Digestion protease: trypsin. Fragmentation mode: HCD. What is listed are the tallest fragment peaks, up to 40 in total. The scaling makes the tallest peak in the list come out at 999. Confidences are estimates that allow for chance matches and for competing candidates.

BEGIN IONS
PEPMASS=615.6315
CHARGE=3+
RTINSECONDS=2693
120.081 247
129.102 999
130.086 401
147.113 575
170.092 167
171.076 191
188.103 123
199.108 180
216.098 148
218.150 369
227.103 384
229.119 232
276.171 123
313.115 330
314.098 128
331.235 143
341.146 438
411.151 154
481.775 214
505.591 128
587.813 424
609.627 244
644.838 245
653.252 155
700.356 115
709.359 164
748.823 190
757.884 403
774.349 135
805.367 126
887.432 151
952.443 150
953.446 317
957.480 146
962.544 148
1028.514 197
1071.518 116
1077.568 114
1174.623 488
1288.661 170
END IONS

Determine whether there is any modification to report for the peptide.
Modifications to report: none.

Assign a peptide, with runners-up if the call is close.
QSDPENPDNDRFVLAK (high, 99%)

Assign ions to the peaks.
120.081: F immonium, 129.102: y_1-H2O, 130.086: y_1-NH3, 147.113: y_1, 188.103: a_2, 199.108: PE-CO internal, 216.098: b_2, 218.150: y_2, 227.103: PE internal, 313.115: b_3-H2O, 314.098: b_3-NH3, 331.235: y_3, 341.146: PEN internal, 411.151: b_4-NH3, 481.775: y_8++, 505.591: y_13+++, 587.813: y_10++, 609.627: precursor-H2O+++, 644.838: y_11++, 653.252: b_6-H2O, 700.356: y_12-H2O++, 709.359: y_12++, 748.823: b_13-H2O++, 757.884: y_13++, 805.367: b_14-H2O++, 962.544: y_8, 1077.568: y_9, 1174.623: y_10, 1288.661: y_11